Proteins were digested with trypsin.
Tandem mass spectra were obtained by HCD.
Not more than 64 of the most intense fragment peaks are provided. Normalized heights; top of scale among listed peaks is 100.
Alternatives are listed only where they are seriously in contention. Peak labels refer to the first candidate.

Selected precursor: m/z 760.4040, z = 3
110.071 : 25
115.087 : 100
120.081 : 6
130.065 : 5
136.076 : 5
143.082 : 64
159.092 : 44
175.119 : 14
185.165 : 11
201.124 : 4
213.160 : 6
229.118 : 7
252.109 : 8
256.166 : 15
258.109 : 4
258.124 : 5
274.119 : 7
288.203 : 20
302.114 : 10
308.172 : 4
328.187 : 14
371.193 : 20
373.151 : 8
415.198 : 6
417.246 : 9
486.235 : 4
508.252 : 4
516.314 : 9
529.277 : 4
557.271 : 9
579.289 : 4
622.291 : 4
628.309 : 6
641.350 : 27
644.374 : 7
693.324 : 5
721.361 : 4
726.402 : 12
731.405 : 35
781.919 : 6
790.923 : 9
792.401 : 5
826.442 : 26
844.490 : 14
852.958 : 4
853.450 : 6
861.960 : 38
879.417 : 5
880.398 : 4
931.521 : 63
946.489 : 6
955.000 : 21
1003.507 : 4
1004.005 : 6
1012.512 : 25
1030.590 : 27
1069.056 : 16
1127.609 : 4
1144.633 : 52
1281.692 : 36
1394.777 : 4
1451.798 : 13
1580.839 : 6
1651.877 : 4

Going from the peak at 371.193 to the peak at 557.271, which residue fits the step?
Observed 186.078, residue mass 186.079, matched to tryptophan (W).

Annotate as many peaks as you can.
| m/z | ion |
|---|---|
| 175.119 | y1 |
| 288.203 | y2 |
| 417.246 | y3 |
| 516.314 | y4 |
| 644.374 | y5 |
| 731.405 | y6 |
| 844.490 | y7 |
| 931.521 | y8 |
| 1030.590 | y9 |
| 1144.633 | y10 |
| 1281.692 | y11 |
| 641.350 | y11 2+ |
| 1394.777 | y12 |
| 1451.798 | y13 |
| 726.402 | y13 2+ |
| 1580.839 | y14 |
| 790.923 | y14 2+ |
| 1651.877 | y15 |
| 826.442 | y15 2+ |
| 861.960 | y16 2+ |
| 955.000 | y17 2+ |
| 1012.512 | y18 2+ |
| 1069.056 | y19 2+ |
| 143.082 | b1 |
| 256.166 | b2 |
| 371.193 | b3 |
| 557.271 | b4 |
| 628.309 | b5 |
| 1127.609 | y10-NH3 |
| 781.919 | y14-H2O 2+ |
| 852.958 | y16-H2O 2+ |
| 853.450 | y16-NH3 2+ |
| 946.489 | y17-NH3 2+ |
| 1003.507 | y18-H2O 2+ |
| 1004.005 | y18-NH3 2+ |
| 115.087 | a1 |
| 529.277 | a4 |
| 201.124 | int. SI |
| 229.118 | int. LD |
| 252.109 | int. HN |
| 258.109 | int. AEG |
| 258.124 | int. WA |
| 274.119 | int. DW-CO |
| 302.114 | int. DW |
| 308.172 | int. GLH |
| 373.151 | int. DWA |
| 415.198 | int. LDW |
| 486.235 | int. LDWA |
| 110.071 | immonium H |
| 159.092 | immonium W |

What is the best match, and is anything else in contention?
* (carb)-VLDWAAEGLHNVSISQVELR (high)

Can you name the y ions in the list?
y1, y2, y3, y4, y5, y6, y7, y8, y9, y10, y11, y12, y13, y14, y15, y16, y17, y18 and y19.

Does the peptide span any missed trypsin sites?
None present.

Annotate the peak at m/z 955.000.
Peak m/z 955.000 -> y17 2+: the last 17 residues (WAAEGLHNVSISQVELR), charge 2+.